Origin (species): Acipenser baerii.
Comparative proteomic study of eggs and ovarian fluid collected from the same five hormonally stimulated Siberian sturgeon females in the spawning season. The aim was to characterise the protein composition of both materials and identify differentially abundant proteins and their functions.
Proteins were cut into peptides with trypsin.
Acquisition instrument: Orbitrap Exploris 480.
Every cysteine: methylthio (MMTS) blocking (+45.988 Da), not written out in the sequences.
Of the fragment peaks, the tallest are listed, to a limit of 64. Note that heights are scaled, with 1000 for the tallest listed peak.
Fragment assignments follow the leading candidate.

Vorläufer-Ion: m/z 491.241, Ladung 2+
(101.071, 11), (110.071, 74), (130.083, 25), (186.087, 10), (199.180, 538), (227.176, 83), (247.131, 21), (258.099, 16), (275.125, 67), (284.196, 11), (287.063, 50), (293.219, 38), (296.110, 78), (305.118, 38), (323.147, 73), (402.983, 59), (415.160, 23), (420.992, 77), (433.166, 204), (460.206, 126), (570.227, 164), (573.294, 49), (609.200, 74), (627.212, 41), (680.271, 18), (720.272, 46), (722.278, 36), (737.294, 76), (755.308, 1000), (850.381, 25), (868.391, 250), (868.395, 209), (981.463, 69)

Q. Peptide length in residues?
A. It has 8 residues.

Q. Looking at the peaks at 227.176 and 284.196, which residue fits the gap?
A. The spacing comes out at 57.020. That corresponds to glycine (G), residue mass 57.021.

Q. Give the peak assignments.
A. 755.308 [y(6)] | 199.180 [a(2)] | 868.391 [y(7)] | 433.166 [y(3)] | 570.227 [y(4)] | 460.206 [int. GQHH] | 227.176 [b(2)] | 296.110 [y(2)] | 110.071 [imm. H] | 323.147 [int. GQH] | 275.125 [int. HH] | 287.063 [int. HC] | 415.160 [y(3)-H2O] | 247.131 [int. HH-CO] | 284.196 [b(3)] | 101.071 [imm. Q] | 186.087 [int. GQ]

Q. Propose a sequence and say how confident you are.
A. IIGQHHCK - high

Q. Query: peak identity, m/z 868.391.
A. m/z: 868.391 | Ion: y(7) | Description: the last 7 residues (IGQHHCK), charge 1+

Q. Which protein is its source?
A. Vitellogenin (E1AW13), residues 1007 to 1014 (shared; other genes: 1).

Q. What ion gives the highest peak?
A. The ion y(6) gives the peak at m/z 755.308; it corresponds to the last 6 residues (GQHHCK), charge 1+.